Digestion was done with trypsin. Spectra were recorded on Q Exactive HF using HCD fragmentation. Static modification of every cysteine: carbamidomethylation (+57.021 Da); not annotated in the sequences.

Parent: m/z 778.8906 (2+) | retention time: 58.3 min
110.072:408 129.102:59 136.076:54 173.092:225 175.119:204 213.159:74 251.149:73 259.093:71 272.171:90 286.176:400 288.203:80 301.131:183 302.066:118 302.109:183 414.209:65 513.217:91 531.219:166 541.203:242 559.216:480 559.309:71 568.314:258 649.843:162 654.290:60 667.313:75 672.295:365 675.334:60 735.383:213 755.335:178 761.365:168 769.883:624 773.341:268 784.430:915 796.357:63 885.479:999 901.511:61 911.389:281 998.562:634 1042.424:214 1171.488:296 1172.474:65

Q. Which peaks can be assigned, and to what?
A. y1 at 175.119 | y2 at 288.203 | y7 at 784.430 | y8 at 885.479 | y9 at 998.562 | y10^2 at 568.314 | y11^2 at 649.843 | b2 at 259.093 | b4 at 559.216 | b5 at 672.295 | b6 at 773.341 | y10-18^2 at 559.309 | b4-18 at 541.203 | b5-18 at 654.290 | b6-18 at 755.335 | a4 at 531.219 | precursor-18^2 at 769.883 | int. VL at 213.159 | int. HL at 251.149 | int. YH at 301.131 | immonium H at 110.072 | immonium Y at 136.076

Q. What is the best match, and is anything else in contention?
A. EEYHLTPENGVLR
Est. probability: 0.99

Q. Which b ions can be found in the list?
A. b2, b4, b5 and b6.

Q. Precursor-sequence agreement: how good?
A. Referenced to the computed m/z of 778.8888, the error is +2.3 ppm.